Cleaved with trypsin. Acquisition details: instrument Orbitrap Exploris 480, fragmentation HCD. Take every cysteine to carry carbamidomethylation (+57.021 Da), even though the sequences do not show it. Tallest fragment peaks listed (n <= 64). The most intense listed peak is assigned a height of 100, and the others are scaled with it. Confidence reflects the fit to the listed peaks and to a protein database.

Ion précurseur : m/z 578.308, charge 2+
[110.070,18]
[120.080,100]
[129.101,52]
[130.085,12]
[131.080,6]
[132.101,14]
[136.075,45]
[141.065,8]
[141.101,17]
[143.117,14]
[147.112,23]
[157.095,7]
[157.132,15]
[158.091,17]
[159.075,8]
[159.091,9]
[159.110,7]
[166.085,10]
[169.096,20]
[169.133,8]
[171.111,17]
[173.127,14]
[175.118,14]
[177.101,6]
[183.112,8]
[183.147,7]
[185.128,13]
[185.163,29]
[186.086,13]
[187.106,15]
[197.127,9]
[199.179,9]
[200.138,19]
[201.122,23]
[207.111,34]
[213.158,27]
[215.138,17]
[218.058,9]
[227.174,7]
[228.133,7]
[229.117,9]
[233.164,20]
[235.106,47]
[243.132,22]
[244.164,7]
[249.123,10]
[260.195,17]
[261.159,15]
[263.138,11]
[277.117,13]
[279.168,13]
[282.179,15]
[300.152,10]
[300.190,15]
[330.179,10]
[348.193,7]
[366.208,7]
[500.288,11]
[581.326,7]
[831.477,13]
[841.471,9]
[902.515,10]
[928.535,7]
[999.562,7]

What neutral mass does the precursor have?
Take the m/z, subtract 1.00728, multiply what remains by 2, and you get 1154.601 Da.

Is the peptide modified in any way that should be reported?
No, there is none to report.

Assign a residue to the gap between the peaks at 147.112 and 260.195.
A difference of 113.083 is observed; it matches leucine or isoleucine (L/I), residue mass 113.084.

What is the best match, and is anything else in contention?
NAEFLASYIK - 98%

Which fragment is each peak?
m/z 120.080: immonium F
m/z 129.101: y1-H2O
m/z 130.085: y1-NH3
m/z 136.075: immonium Y
m/z 147.112: y1
m/z 158.091: a2
m/z 186.086: b2
m/z 260.195: y2
m/z 581.326: y5
m/z 841.471: y7